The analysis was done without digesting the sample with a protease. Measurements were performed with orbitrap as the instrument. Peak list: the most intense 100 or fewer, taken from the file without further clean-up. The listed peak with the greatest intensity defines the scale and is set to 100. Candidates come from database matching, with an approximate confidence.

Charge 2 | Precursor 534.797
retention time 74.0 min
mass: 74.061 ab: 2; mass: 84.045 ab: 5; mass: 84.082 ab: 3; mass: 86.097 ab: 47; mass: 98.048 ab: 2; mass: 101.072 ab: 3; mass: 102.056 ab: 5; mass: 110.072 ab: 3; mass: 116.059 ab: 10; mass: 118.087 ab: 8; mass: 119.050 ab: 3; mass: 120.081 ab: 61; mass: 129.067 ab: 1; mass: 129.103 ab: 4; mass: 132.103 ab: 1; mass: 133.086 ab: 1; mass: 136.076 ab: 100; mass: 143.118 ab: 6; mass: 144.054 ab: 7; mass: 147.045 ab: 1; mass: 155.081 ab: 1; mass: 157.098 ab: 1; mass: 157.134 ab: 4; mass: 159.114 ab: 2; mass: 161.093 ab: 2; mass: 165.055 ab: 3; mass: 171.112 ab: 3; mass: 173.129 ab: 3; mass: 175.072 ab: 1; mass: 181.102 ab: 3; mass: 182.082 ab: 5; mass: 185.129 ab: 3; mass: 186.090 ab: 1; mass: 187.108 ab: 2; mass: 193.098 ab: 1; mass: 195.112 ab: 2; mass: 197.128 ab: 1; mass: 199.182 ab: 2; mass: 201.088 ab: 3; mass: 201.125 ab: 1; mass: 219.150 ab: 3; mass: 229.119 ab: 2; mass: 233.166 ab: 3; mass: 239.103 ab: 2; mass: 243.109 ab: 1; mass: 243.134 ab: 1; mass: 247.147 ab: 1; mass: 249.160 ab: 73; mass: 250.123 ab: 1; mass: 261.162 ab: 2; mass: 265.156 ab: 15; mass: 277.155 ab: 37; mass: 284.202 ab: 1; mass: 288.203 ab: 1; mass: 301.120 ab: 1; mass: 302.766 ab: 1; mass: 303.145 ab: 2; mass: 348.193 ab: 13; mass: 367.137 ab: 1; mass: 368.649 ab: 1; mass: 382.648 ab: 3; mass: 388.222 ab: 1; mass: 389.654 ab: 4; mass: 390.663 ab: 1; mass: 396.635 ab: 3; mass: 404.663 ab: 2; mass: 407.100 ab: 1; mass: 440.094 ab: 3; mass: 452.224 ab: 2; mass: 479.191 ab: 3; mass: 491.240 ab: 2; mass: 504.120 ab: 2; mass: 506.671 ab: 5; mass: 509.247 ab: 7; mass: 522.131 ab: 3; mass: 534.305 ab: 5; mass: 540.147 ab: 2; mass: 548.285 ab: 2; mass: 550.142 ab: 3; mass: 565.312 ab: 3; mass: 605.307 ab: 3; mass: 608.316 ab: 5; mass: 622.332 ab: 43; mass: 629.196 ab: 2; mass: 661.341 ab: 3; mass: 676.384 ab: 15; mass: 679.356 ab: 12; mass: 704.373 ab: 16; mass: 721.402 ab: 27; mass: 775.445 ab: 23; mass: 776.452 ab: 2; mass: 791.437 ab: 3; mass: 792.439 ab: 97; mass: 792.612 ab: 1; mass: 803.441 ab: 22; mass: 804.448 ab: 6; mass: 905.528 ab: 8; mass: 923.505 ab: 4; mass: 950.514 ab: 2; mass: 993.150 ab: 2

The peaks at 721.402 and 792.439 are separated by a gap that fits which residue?
The match is alanine (A): gap 71.037, residue mass 71.037.

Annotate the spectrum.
{"86.10": "imm. L/I", "129.10": "int(VG-CO)", "132.10": "y1+", "136.08": "imm. Y", "143.12": "int(AV-CO)", "157.10": "int(VG)", "157.13": "int(LA-CO)", "171.11": "int(AV)", "185.13": "int(LA)", "249.16": "a2+", "277.16": "b2+", "288.20": "y2+", "348.19": "b3+", "491.24": "int(GNYR)", "548.29": "y4-NH3+", "565.31": "y4+", "605.31": "y5-NH3+", "622.33": "y5+", "704.37": "y6-NH3+", "721.40": "y6+", "792.44": "y7+", "905.53": "y8+"}

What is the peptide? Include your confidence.
YLAVGNYRL
Estimated probability: 99%
Close rivals: none found

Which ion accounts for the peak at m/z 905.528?
Ion: y8+. m/z: 905.528. Corresponds to the last 8 residues (LAVGNYRL), charge 1+.

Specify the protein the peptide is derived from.
Mitochondrial fission 1 protein (FIS1, Q9Y3D6), residues 76 to 84.

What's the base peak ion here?
That's imm. Y at m/z 136.076, in other words the immonium ion of tyrosine.